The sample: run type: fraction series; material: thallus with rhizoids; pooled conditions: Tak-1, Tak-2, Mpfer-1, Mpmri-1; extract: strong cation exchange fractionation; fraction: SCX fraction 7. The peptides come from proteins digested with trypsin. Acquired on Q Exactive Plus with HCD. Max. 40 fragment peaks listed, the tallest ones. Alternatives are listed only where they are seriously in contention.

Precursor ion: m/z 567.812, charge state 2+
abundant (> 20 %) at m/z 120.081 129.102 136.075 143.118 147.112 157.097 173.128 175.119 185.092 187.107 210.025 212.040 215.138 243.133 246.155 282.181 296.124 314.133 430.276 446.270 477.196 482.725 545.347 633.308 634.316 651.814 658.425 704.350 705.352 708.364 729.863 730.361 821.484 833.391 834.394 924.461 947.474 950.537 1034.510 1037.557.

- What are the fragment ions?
  175.119: y1 +R
446.270: y4 +ITG
545.347: y5 +V
658.425: y6 +I
821.484: y7 +Y
950.537: y8 +E
1037.557: y9 +S
185.092: b2 +PS
314.133: b3 +E
477.196: b4 +Y
296.124: b3-H2O
157.097: a2
136.075: immonium Y

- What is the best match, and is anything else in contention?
  PSEYIVITGR
Conf.: 0.99

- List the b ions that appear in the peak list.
  b2, b3 and b4.